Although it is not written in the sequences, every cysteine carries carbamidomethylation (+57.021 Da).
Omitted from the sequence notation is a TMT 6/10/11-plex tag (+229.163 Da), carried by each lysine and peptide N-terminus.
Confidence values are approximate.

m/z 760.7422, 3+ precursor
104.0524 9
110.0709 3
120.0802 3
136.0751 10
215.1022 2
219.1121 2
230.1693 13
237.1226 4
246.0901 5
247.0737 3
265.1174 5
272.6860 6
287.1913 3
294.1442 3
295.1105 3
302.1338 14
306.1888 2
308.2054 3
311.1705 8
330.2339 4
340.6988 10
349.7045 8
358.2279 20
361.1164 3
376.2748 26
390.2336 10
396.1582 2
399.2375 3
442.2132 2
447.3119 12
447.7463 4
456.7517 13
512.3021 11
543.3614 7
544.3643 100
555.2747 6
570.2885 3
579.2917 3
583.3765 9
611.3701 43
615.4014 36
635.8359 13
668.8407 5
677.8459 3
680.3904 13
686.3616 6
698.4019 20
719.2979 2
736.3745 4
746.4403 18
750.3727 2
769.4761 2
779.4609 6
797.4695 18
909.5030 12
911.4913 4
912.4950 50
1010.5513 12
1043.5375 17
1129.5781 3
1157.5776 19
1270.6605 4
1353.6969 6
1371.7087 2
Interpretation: GAPGVSVDMNITYMAPAK
ID confidence: 99%
Modified residues: only the fixed ones; Formula: C95[13C]8H168N22[15N]2O29S2; Matched intensity: 82%; Cleavages seen: 16 of 17; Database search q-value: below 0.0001; Protein: Thioesterase domain-containing protein (ACOT13, A0ABI7ZDU6); Taxon: Felis catus; Measured neutral mass: 2279.205 Da; Order not fixed by the main ion series: P3-G4
Peaks accounted for:
y3: 544.3643
b8: 912.4950
b5: 611.3701
y4: 615.4014
y1: 376.2748
b6: 698.4019
b2: 358.2279
b10: 1157.5776
y5: 746.4403
b7: 797.4695
b9: 1043.5375
internal SVD: 302.1338
b6-H2O: 680.3904
tag ion: 230.1693
y7: 1010.5513
y6: 909.5030
y2: 447.3119
b4: 512.3021
imm Y: 136.0751
imm M: 104.0524
a5: 583.3765
y3(2+): 272.6860
internal PGVSVD: 555.2747
b12-H2O: 1353.6969
b7-H2O: 779.4609
internal TY: 265.1174
internal MN: 246.0901
internal TY-CO: 237.1226
b11: 1270.6605
a2: 330.2339
internal YM: 295.1105
y4(2+): 308.2054
internal DM: 247.0737
internal DMN: 361.1164
a10: 1129.5781
b1: 287.1913
b12: 1371.7087
internal TYM: 396.1582
internal VD: 215.1022
a7: 769.4761

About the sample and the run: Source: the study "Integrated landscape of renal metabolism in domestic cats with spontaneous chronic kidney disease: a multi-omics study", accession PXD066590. Species sampled: Felis catus. Recorded for this sample: material: kidney cortex. The proteins had been digested by trypsin. Run on Orbitrap Fusion Lumos.